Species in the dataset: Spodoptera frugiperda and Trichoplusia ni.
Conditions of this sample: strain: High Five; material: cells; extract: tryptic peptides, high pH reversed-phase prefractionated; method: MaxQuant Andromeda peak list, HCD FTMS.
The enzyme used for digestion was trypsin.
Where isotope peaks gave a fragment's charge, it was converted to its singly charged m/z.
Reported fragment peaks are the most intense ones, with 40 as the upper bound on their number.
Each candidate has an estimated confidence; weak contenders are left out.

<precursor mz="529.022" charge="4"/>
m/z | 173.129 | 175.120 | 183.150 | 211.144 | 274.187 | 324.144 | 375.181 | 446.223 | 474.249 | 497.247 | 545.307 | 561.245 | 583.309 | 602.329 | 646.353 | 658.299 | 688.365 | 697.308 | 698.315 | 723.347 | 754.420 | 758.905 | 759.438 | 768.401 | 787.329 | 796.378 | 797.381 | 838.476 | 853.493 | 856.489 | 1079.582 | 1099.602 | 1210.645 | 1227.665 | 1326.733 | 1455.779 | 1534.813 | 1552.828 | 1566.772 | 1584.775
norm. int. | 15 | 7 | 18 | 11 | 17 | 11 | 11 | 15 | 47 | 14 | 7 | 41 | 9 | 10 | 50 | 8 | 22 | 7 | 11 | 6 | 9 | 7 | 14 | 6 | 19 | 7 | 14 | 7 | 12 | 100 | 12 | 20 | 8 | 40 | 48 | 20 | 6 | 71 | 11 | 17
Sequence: RAM(+15.99)ADPEVQQILRDPAMR (confident)
Mods: oxidation on M3
Cleavages seen: 9 of 17
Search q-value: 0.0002
Observed mass: 2112.059 Da
Peak assignments: y1 = 175.120, y4 = 474.249, y9 = 1099.602, y10 = 1227.665, y11 = 1326.733, y12 = 1455.779, y13 = 1552.828, b3 = 375.181, b4 = 446.223, b5 = 561.245, b6 = 658.299, y10-NH3 = 1210.645, y13-H2O = 1534.813, y13-NH3 2+ = 768.401, b5-CH4SO = 497.247, b7-CH4SO = 723.347